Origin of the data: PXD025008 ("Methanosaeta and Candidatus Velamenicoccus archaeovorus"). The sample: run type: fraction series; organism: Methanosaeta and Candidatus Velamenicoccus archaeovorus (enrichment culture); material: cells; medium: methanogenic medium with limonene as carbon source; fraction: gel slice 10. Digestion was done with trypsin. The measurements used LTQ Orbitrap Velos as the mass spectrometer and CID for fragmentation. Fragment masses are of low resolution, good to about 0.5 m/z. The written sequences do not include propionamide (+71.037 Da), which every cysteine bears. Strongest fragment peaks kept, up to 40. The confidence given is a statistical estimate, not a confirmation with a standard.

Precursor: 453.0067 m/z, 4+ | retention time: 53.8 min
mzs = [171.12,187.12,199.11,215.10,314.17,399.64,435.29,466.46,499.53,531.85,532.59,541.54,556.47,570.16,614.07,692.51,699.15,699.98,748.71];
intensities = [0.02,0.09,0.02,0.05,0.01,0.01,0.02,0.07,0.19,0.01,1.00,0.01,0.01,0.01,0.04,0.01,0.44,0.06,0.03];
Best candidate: TIVVGLDMAHEVLQKR
Assignment confidence: fairly confident
Modified residues: none | Molecular formula: C79H137N23O23S | Theoretical neutral mass: 1807.9978 Da | Explained intensity: 91% | Bonds covered: 4 of 15
Ion assignments: a2 = 187.12 | b2 = 215.10 | y12+++ = 466.46 | y13+++ = 499.53 | y14+++ = 532.59 | y10++ = 614.07 | y12++ = 699.15 | y13++ = 748.71